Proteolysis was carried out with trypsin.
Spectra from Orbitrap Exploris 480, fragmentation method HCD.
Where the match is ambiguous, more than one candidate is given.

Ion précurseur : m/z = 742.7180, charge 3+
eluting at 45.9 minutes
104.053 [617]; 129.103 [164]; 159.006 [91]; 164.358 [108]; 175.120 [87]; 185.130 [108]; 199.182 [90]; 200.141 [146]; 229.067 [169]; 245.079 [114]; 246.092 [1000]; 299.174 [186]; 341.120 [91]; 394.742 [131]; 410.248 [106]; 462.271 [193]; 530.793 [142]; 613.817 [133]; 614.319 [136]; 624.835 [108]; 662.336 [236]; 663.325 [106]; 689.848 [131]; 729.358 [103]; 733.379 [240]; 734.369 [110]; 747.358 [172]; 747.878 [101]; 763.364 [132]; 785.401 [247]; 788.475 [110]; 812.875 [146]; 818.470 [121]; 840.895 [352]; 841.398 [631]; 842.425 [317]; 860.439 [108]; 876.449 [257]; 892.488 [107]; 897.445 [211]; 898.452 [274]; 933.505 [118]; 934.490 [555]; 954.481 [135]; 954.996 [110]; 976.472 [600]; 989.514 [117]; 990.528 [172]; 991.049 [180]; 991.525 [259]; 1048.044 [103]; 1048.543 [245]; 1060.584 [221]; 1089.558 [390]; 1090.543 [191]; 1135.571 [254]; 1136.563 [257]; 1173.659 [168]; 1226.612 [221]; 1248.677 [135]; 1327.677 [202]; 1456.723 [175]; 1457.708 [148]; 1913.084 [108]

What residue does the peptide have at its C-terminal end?
Arginine, written R.

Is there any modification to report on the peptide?
No reportable modification.

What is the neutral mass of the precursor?
2225.132 Da, which is the difference m/z − 1.00728 multiplied by 3.

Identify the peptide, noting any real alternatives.
MNIGQILETHLGWAGMELGR - 99%

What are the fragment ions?
y1 (175.120), y6 (662.336), y7 (733.379), y9 (976.472), y10 (1089.558), y11 (1226.612), y11(2+) (613.817), y12 (1327.677), y13 (1456.723), y14(2+) (785.401), y17(2+) (934.490), y19(2+) (1048.044), b2 (246.092), y16-NH3(2+) (897.445), b2-NH3 (229.067), internal-IGQ (299.174), M immonium (104.053), y11(2+)+i (614.319), y19(2+)+i (1048.543)
Likely co-fragmented peptide: YKDLQDIIAILGMDELSDDDKLTVSR/4 at m/z 742.39, with y4 (462.271), b6 (763.364), b7 (876.449), y8 (933.505), y10 (1135.571), b10 (1173.659)